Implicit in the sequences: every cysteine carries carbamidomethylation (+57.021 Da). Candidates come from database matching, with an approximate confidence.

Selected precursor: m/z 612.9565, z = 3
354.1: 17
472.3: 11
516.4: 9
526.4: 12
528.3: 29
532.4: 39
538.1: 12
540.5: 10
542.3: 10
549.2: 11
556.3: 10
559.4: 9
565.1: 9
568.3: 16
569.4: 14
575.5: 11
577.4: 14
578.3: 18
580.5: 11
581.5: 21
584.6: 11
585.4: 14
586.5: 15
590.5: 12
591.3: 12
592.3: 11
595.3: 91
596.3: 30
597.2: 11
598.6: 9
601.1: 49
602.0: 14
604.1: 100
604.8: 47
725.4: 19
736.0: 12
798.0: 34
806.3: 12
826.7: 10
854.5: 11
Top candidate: LESHENALHDAEIACK, 0.75; alternatively another sequence or form, 0.25
Precursor neutral mass: 1835.848 Da
Labelled peaks:
y_7 806.3
y_8++ 472.3
y_14++ 798.0
y_14+++ 532.4
b_9++ 516.4
b_5-H2O 578.3

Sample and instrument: Experimental condition: run type: standard; material: synthetic tryptic peptide pool. Which instrument and fragmentation? Orbitrap Fusion ETD and CID. Fragment tolerance: 0.5 m/z. These are synthetic peptides, not a digest.